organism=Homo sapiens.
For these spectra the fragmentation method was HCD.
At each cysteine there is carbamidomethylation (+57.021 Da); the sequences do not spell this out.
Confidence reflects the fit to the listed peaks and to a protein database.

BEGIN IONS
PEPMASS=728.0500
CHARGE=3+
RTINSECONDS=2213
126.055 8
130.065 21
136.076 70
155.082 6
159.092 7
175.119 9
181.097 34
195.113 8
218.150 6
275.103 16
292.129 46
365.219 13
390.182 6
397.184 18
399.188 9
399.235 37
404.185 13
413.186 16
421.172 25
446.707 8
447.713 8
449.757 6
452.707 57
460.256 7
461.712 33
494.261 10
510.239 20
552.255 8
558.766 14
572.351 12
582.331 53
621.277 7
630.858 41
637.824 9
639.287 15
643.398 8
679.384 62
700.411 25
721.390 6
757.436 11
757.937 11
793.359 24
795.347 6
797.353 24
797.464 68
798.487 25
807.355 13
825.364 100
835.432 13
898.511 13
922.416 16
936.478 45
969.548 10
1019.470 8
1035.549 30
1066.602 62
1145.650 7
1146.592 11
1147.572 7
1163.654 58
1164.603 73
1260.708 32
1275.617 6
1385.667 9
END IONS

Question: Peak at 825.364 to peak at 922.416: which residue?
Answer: Here the gap is 97.052, a match for proline (P) with its residue mass of 97.053.

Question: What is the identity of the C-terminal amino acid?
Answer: Arginine, R.

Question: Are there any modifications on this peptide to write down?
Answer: No, none.

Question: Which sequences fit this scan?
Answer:
1. REHESWPPPPATPGAGGLAVR (confidence 90%)

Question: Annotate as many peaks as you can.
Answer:
- 175.119: y1
- 572.351: y6
- 700.411: y8
- 797.464: y9
- 399.235: y9^2
- 898.511: y10
- 449.757: y10^2
- 969.548: y11
- 1066.602: y12
- 1163.654: y13
- 582.331: y13^2
- 1260.708: y14
- 630.858: y14^2
- 679.384: y15^2
- 552.255: b4
- 639.287: b5
- 825.364: b6
- 413.186: b6^2
- 922.416: b7
- 461.712: b7^2
- 1019.470: b8
- 510.239: b8^2
- 558.766: b9^2
- 1385.667: b12
- 1145.650: y13-H2O
- 621.277: b5-H2O
- 807.355: b6-H2O
- 404.185: b6-H2O^2
- 452.707: b7-H2O^2
- 155.082: PG internal
- 195.113: PP internal
- 460.256: PPPPA internal
- 159.092: imm. W